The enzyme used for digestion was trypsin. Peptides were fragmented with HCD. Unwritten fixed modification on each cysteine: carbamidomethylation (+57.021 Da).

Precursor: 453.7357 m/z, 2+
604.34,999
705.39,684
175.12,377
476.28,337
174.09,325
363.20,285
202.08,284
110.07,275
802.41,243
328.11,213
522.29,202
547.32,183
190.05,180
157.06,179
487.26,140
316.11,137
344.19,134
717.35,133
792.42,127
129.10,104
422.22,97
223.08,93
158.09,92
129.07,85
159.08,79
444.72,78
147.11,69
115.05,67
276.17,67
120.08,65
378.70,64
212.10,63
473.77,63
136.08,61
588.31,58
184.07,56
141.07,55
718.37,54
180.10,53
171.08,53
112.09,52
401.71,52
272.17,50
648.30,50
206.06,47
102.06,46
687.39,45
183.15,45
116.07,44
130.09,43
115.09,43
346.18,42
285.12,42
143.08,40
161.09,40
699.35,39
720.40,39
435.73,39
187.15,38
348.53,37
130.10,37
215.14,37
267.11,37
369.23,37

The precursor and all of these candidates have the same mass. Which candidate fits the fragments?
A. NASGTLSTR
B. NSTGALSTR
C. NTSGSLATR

B, that is, NSTGALSTR.

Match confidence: 0.99
Marked peaks: 175.12 (y1), 276.17 (y2), 363.20 (y3), 476.28 (y4), 547.32 (y5), 604.34 (y6), 705.39 (y7), 792.42 (y8), 202.08 (b2), 158.09 (y1-NH3), 346.18 (y3-NH3), 687.39 (y7-H2O), 344.19 (y7-H2O²⁺), 184.07 (b2-H2O), 285.12 (b3-H2O), 174.09 (a2), 129.07 (int. GA), 141.07 (int. TG-H2O), 159.08 (int. TG), 112.09 (imm. R-NH3)